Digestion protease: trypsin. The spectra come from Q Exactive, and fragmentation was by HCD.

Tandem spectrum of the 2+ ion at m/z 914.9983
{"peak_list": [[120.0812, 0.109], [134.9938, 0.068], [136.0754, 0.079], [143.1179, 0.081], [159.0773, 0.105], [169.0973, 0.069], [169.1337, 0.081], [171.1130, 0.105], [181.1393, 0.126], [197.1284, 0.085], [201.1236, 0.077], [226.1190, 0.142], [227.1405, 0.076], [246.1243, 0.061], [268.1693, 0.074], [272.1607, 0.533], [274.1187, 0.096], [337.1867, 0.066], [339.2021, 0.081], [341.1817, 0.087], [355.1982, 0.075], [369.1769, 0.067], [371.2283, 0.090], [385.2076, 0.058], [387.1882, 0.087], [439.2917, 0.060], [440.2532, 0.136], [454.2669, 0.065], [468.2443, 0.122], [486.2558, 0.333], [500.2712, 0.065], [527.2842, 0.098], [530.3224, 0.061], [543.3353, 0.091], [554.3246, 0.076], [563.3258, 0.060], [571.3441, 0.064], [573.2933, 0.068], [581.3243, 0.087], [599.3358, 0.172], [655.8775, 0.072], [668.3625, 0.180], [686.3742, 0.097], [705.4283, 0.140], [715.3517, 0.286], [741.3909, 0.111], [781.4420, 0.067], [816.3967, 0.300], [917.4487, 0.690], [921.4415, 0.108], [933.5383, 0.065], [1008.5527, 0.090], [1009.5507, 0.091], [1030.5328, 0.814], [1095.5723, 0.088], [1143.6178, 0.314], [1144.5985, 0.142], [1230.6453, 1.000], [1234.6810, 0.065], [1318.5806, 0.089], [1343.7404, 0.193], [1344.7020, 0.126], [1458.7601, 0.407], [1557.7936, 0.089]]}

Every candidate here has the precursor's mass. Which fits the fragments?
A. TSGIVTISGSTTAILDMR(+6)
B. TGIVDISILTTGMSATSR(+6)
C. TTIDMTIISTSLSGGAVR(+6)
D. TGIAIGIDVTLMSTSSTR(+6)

TGIVDISILTTGMSATSR(+6), labeled B.

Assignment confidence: 0.90
Explained peaks: 1230.6453 is y(12)+; 1030.5328 is y(10)+; 917.4487 is y(9)+; 272.1607 is b(3)+; 1458.7601 is y(14)+; 486.2558 is b(5)+; 1143.6178 is y(11)+; 816.3967 is y(8)+; 715.3517 is y(7)+; 1343.7404 is y(13)+; 668.3625 is b(7)-H2O+; 599.3358 is b(6)+; 440.2532 is y(4)+; 181.1393 is y(1)+; 468.2443 is b(5)-H2O+; 171.1130 is int(GI); 159.0773 is b(2)+; 527.2842 is y(5)+; 686.3742 is b(7)+; 371.2283 is b(4)+; 581.3243 is b(6)-H2O+; 143.1179 is int(GI-CO); 201.1236 is int(IS); 268.1693 is y(2)+; 781.4420 is b(8)-H2O+; 571.3441 is a(6)+; 385.2076 is int(GIVD)